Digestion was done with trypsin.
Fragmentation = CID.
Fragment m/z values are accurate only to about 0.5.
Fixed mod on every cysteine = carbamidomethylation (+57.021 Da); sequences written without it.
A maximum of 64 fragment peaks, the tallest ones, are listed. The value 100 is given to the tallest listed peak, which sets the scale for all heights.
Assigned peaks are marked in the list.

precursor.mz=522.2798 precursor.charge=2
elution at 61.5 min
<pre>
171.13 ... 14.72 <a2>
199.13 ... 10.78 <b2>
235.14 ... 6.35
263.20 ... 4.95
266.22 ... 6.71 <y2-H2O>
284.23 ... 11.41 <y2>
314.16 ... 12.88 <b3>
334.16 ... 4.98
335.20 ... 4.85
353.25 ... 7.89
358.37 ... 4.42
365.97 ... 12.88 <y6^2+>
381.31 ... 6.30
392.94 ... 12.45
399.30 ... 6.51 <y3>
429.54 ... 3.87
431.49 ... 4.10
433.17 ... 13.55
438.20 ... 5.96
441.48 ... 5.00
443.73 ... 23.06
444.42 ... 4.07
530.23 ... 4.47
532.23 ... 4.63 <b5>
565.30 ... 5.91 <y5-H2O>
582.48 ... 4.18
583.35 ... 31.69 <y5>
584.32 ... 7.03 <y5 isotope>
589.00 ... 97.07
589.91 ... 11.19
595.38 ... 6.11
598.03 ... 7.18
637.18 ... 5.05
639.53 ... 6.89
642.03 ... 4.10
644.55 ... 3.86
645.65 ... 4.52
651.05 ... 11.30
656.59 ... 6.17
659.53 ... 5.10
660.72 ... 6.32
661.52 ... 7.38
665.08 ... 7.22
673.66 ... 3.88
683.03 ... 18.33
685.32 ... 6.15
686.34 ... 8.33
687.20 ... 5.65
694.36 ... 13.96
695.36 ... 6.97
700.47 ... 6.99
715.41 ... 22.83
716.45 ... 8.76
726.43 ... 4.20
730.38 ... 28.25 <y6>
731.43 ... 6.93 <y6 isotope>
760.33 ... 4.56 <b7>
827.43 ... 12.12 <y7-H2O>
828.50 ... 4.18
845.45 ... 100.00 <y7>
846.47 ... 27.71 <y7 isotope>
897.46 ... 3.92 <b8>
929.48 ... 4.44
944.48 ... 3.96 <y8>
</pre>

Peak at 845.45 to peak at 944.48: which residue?
Observed difference: 99.03. Matching residue: valine (V). Residue mass: 99.07.

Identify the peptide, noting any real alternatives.
VVDFAIDHK, 0.99

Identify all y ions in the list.
y2, y3, y5, y6, y7 and y8.

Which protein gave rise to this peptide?
adenosine deaminase (B9G79_02115, A0A1Z3N4P0, Bdellovibrio bacteriovorus), residues 158 to 166 (other genes whose proteins hold it: 3).